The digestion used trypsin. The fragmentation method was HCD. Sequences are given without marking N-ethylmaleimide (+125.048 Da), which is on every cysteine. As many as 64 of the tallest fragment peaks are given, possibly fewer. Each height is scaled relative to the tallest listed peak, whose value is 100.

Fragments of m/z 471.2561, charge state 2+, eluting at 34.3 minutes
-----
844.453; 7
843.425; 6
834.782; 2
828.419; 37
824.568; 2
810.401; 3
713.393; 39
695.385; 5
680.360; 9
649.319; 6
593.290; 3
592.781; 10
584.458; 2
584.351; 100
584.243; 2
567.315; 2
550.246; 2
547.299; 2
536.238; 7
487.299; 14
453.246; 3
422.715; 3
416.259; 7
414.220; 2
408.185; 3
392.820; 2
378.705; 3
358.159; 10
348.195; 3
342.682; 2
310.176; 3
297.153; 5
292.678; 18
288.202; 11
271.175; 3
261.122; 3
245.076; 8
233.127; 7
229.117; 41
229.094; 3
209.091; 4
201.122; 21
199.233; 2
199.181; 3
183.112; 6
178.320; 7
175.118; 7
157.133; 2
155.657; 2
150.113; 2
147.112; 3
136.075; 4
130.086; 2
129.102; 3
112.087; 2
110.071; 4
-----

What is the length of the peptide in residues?
8 amino acid residues.

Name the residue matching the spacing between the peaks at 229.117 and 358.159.
Gap: 129.042 | Match: glutamate (E) | Residue mass: 129.043

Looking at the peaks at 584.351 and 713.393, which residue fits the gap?
For a gap of 129.042, the match is glutamate (E), with residue mass 129.043.

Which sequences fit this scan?
LDEPAQLR (99%)

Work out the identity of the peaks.
584.351 is y5 | 229.117 is b2 | 713.393 is y6 | 828.419 is y7 | 201.122 is a2 | 292.678 is y5^2+ | 487.299 is y4 | 288.202 is y2 | 358.159 is b3 | 245.076 is DE internal | 175.118 is y1 | 416.259 is y3 | 695.385 is y6-H2O | 297.153 is PAQ internal | 810.401 is y7-H2O | 348.195 is y6-H2O^2+ | 271.175 is y2-NH3 | 112.087 is immonium R-NH3

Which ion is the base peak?
m/z 584.351 is due to y5, that is, the last 5 residues (PAQLR), charge 1+.